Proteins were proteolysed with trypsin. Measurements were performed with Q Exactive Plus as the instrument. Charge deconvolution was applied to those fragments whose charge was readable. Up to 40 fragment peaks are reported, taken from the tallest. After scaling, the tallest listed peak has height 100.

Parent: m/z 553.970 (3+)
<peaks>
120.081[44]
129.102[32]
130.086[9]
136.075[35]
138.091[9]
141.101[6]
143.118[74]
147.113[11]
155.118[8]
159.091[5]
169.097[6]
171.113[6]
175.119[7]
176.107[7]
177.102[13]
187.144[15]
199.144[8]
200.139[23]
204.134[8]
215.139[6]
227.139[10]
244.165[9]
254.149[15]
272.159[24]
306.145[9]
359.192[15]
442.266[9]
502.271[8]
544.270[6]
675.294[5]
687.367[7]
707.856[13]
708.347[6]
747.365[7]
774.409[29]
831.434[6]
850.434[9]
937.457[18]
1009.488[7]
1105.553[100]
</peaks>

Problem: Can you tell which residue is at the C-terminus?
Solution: K, that is, lysine.

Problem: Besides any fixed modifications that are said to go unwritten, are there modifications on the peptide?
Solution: Yes, the following: carbamidomethylation on the N-terminus.

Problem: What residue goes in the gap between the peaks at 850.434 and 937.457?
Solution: The two peaks differ by 87.023; this matches serine (S), residue mass 87.032.

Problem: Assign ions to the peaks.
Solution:
1105.553: y10
143.118: a1
136.075: immonium Y
129.102: y1-H2O
272.159: b2
200.139: int. AK
937.457: y8
254.149: b2-H2O
359.192: y3
187.144: int. TI-CO
147.113: y1
442.266: b4
850.434: y7
244.165: a2
130.086: y1-NH3
687.367: y6
169.097: int. PA
215.139: int. TI
141.101: int. PA-CO
544.270: y10-H2O++
171.113: b1

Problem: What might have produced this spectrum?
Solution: (cam)-ITIGLPASYEAKPDK
Reliability: 85%